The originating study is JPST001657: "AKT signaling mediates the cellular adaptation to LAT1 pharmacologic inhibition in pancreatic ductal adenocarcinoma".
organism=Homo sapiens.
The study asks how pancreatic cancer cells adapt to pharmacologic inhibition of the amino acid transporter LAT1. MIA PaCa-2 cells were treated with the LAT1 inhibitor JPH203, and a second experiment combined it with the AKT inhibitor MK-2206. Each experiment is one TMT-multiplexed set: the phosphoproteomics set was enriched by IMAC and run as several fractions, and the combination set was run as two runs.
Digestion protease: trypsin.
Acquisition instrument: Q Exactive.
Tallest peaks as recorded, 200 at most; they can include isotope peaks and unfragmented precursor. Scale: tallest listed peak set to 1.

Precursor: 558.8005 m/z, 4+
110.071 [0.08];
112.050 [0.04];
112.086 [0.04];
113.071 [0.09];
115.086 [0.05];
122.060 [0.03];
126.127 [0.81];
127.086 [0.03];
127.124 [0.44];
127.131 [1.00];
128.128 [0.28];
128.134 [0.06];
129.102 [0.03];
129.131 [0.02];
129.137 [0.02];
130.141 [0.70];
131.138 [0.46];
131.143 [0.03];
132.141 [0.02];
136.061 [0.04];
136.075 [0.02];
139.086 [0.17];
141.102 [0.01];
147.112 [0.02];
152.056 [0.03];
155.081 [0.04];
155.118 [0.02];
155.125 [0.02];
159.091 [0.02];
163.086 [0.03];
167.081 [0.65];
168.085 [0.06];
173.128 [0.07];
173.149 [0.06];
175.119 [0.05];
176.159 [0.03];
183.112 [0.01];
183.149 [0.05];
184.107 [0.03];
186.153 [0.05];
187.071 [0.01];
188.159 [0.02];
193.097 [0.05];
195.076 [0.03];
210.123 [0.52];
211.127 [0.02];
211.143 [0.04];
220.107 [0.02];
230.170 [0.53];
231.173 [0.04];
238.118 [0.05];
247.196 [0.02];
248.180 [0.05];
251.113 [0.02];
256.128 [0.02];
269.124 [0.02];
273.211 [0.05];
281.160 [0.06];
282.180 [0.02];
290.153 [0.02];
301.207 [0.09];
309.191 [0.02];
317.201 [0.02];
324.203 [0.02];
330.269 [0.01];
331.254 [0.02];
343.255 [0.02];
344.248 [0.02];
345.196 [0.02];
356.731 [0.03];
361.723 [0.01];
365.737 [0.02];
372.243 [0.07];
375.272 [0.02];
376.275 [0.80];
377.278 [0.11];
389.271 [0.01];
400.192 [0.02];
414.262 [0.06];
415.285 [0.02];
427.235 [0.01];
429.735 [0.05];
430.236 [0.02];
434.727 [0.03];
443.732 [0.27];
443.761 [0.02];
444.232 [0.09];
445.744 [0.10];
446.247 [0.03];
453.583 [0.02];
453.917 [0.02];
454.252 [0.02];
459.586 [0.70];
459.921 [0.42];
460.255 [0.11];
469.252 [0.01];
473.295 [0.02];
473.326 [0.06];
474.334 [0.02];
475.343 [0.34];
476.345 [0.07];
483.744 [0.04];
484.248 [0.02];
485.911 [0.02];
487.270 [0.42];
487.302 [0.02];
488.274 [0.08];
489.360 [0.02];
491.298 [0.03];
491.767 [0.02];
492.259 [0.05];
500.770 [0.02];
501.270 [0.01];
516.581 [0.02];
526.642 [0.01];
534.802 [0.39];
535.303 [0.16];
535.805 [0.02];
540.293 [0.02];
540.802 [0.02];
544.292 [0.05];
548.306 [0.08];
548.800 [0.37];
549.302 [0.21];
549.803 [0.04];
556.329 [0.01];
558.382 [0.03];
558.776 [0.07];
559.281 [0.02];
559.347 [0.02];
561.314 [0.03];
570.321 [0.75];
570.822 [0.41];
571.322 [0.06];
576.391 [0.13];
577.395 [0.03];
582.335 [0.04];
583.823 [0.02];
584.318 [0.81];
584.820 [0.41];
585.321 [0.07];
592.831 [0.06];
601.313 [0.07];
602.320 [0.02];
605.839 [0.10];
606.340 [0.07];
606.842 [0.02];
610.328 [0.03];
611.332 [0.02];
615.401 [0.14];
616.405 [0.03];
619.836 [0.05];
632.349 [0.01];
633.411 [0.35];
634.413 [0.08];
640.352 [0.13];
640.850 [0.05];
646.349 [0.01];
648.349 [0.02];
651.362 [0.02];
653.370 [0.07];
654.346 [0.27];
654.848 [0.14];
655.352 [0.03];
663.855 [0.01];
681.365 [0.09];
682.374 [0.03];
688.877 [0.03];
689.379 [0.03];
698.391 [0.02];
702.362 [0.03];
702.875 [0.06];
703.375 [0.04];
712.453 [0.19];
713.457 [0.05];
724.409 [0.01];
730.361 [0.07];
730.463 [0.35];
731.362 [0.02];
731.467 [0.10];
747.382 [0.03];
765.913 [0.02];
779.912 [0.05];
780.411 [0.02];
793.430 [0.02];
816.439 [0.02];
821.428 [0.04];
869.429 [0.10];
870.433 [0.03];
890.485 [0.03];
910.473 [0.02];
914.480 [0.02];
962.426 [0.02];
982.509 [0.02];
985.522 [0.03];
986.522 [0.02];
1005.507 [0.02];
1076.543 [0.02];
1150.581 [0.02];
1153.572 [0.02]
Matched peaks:
376.275,y1
475.343,y2
576.391,y3
633.411,y4
730.463,y5
365.737,y5^2
414.262,y6^2
816.439,y13^2
301.207,b1
372.243,b2
487.270,b3
544.292,b4
601.313,b5
730.361,b6
443.732,b7^2
492.259,b8^2
548.800,b9^2
584.318,b10^2
619.836,b11^2
558.382,y3-H2O
615.401,y4-H2O
712.453,y5-H2O
356.731,y5-H2O^2
869.429,b7-NH3
434.727,b7-H2O^2
483.744,b8-NH3^2
654.346,b12-H3PO4^2
702.875,b13-H3PO4^2
779.912,b15-H3PO4^2
273.211,a1
344.248,a2
702.362,a6
127.086,PG-CO internal
155.081,PG internal
183.149,PL-CO internal
187.071,AD internal
211.143,PL internal
238.118,PGT-H2O internal
256.128,PGT internal
282.180,PLA internal
400.192,GGER internal
112.086,R-NH3 immonium
230.170,tag ion
126.127,tag reporter
127.124,tag reporter
127.131,tag reporter
128.128,tag reporter
128.134,tag reporter
129.131,tag reporter
129.137,tag reporter
130.141,tag reporter
131.138,tag reporter
131.143,tag reporter
132.141,tag reporter+i
231.173,tag ion+i
377.278,y1+i
444.232,b7^2+i
476.345,y2+i
484.248,b8-NH3^2+i
488.274,b3+i
549.302,b9^2+i
549.803,b9^2+2i
577.395,y3+i
584.820,b10^2+i
585.321,b10^2+2i
602.320,b5+i
616.405,y4-H2O+i
634.413,y4+i
654.848,b12-H3PO4^2+i
655.352,b12-H3PO4^2+2i
703.375,b13-H3PO4^2+i
713.457,y5-H2O+i
731.362,b6+i
731.467,y5+i
780.411,b15-H3PO4^2+i
870.433,b7-NH3+i
Assignment: (tmt)-AADGGERPLAAS(ph)PPGTVK(tmt)
Confidence in the match: almost certain
Mods: a TMT 6/10/11-plex tag on the N-terminus, phosphorylation on S12 and a TMT 6/10/11-plex tag on K18; Matched intensity: 60%; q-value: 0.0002; Source protein: Protein Wiz (WIZ, O95785); Residues: 1506-1523; Observed mass: 2231.173 Da; Order not fixed by the main ion series: none